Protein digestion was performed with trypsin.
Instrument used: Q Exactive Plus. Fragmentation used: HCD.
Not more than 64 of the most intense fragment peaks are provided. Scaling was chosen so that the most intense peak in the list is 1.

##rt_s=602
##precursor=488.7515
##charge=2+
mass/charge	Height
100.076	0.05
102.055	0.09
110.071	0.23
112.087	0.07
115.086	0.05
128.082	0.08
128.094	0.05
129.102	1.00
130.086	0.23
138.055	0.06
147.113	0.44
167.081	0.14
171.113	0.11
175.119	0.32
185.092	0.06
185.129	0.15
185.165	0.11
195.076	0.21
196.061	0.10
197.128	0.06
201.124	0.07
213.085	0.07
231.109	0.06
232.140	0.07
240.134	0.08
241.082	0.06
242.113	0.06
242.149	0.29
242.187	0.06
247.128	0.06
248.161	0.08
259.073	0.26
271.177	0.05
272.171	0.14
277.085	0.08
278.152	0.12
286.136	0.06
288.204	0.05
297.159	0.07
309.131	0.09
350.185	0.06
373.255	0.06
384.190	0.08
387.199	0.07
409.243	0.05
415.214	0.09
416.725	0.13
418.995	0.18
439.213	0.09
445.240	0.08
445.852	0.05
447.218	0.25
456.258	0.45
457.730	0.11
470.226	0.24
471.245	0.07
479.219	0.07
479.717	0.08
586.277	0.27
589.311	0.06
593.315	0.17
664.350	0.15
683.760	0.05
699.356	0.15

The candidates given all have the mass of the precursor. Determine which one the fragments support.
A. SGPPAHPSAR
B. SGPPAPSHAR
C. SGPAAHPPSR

Best fit: C

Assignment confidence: almost certain
Fragment matches: y1 = 175.119, y4 = 456.258, y5 = 593.315, y5++ = 297.159, y6 = 664.350, y8++ = 416.725, y9++ = 445.240, b3 = 242.113, b5 = 384.190, int PAA = 240.134, immonium H = 110.071, immonium R-NH3 = 112.087